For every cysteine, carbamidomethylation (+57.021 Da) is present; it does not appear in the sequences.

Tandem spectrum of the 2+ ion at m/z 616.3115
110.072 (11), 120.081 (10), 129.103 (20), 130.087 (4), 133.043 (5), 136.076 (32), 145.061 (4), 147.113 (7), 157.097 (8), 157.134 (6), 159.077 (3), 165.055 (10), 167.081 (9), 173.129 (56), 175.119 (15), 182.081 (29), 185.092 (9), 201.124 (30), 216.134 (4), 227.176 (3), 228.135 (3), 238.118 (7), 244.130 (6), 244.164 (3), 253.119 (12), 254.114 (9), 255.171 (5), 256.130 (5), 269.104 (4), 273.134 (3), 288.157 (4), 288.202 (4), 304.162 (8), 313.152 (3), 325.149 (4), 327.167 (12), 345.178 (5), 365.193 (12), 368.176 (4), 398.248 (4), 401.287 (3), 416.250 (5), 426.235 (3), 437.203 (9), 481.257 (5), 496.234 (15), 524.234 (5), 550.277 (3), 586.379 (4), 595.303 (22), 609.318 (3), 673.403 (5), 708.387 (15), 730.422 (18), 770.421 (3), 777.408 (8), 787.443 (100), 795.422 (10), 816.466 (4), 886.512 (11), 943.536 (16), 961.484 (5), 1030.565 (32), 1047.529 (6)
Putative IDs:
1. VQHMVISPSAY	secure, 99%
Mods: none | Calculated monoisotopic mass: 1230.6067 Da | Precursor error: +1.4 ppm | Share of listed intensity explained: 29% | Cleavages seen: 8 of 10 | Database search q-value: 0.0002 | Order not shown by the fragments: V1-Q2, P8-S9
Matched peaks: y1 at 182.08 | y2 at 253.12 | y4 at 437.20 | y5 at 524.23 | b2 at 228.14 | b3 at 365.19 | b4 at 496.23 | b5 at 595.30 | b6 at 708.39 | b7 at 795.42 | b7-H2O at 777.41 | internal PSA-H2O at 238.12 | internal PSA at 256.13 | internal HMV at 368.18 | internal HMVI at 481.26 | imm H at 110.07 | imm Y at 136.08

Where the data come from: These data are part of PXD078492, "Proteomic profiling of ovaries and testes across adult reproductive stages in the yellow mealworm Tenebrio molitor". The sample originates from Tenebrio molitor. Conditions of this sample: material: ovary; time: 1 days post-eclosion. Cleavage enzyme: trypsin. Fragment spectra were generated by HCD and measured on Q Exactive HF.